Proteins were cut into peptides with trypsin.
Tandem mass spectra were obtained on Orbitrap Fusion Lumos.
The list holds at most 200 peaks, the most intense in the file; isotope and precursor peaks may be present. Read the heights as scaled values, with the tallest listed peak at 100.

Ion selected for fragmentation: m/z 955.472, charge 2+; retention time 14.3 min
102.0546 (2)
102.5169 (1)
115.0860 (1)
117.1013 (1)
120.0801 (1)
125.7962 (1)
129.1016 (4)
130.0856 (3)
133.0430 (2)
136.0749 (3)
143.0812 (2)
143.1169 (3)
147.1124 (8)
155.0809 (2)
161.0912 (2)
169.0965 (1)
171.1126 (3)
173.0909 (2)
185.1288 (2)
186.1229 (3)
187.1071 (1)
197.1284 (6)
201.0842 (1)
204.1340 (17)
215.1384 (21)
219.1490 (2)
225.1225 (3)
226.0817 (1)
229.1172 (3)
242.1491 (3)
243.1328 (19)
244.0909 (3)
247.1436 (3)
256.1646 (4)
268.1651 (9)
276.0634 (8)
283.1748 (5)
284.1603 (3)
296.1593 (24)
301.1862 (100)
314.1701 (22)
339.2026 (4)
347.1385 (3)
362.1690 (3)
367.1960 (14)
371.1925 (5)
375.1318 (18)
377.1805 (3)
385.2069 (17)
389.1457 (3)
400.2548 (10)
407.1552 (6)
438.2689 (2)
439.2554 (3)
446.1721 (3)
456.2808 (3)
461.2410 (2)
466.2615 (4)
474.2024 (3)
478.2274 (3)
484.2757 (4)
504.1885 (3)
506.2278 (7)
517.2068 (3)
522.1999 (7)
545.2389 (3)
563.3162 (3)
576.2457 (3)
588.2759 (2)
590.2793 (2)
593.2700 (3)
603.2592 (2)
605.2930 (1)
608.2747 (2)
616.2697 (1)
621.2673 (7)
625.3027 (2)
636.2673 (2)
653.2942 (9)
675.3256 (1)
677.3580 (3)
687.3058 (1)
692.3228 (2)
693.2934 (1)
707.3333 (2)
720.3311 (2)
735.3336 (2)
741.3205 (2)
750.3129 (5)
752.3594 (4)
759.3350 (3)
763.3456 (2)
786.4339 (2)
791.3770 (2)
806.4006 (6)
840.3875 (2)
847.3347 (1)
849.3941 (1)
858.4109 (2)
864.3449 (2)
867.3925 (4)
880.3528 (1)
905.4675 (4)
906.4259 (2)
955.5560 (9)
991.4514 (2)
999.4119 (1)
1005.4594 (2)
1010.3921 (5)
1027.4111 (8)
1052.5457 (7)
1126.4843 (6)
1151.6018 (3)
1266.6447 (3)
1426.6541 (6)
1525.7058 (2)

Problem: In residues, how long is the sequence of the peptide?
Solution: Its length is 17 residues.

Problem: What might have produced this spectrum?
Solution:
1. ELAAVC(cam)DVFVENYVPGK	confident

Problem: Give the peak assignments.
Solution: 147.1124 y1, 204.1340 y2, 301.1862 y3, 400.2548 y4, 563.3162 y5, 677.3580 y6, 806.4006 y7, 905.4675 y8, 1052.5457 y9, 1151.6018 y10, 1266.6447 y11, 1426.6541 y12, 243.1328 b2, 314.1701 b3, 385.2069 b4, 484.2757 b5, 759.3350 b7, 858.4109 b8, 1005.4594 b9, 129.1016 y1-H2O, 130.0856 y1-NH3, 186.1229 y2-H2O, 187.1071 y2-NH3, 283.1748 y3-H2O, 284.1603 y3-NH3, 625.3027 y11-NH3²⁺, 225.1225 b2-H2O, 296.1593 b3-H2O, 367.1960 b4-H2O, 466.2615 b5-H2O, 741.3205 b7-H2O, 840.3875 b8-H2O, 102.0546 a1, 215.1384 a2, 456.2808 a5, 115.0860 internal AA-CO, 143.0812 internal AA, 143.1169 internal AV-CO, 155.0809 internal PG, 171.1126 internal AV, 185.1288 internal LA, 197.1284 internal VP, 219.1490 internal VF-CO, 226.0817 internal EN-H2O, 229.1172 internal VE, 242.1491 internal AAV, 244.0909 internal EN, 247.1436 internal VF, 256.1646 internal LAA, 276.0634 internal C(cam)D, 362.1690 internal DVF, 375.1318 internal VC(cam)D, 377.1805 internal NYV, 389.1457 internal ENY-H2O, 407.1552 internal ENY, 446.1721 internal AVC(cam)D, 461.2410 internal DVFV, 474.2024 internal VC(cam)DV, 522.1999 internal C(cam)DVF, 120.0801 imm(F), 133.0430 imm(C(cam)), 136.0749 imm(Y)

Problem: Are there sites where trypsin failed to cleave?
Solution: No missed sites.